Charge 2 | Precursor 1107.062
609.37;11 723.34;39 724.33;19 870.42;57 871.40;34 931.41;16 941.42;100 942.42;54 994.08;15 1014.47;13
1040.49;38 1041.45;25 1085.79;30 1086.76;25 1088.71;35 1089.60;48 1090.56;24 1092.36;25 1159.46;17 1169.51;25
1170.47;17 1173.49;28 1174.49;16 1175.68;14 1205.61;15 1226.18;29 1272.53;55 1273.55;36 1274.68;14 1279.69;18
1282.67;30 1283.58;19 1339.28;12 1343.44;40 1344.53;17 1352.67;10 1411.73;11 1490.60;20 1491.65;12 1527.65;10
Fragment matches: y5 (609.37), y6 +N (723.34), y7 +F (870.42), y8 +A (941.42), y9 +V (1040.49), y10 +E (1169.51), y11 +L (1282.67), y12 +E (1411.73), y17++ (994.08), b8 (931.41), b10 +LE (1173.49), b11 +V (1272.53), b13 +AF (1490.60), y6 13C (724.33), y7 13C (871.40), y8 13C (942.42), y9 13C (1041.45), y10 13C (1170.47), b10 13C (1174.49), b11 13C (1273.55), y11 13C (1283.58), b13 13C (1491.65)
Assignment: LLLEAM[+15.9949]DELEVAFNNTNVR[+6.0201], firm
Formula: C89[13C]6H155N25O33S | Intensity explained: 63% | Protein match: Acetyl-CoA carboxylase 1 (ACACA, Q13085) | Residues: 1449-1467

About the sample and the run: Sample: Homo sapiens. SILAC-labelled 293T cells transfected with tagged constructs; streptavidin affinity purification; pooled samples on SDS-PAGE, in-gel trypsin digestion; nanoLC C18 reversed phase, Orbitrap Velos Pro, data-dependent Top20 CID. Recorded for this sample: strain: 293T; material: cell lysate; extract: streptavidin affinity purification. Digest: trypsin. Which instrument? LTQ Orbitrap Velos. The fragment scans are low resolution (about ±0.5 m/z).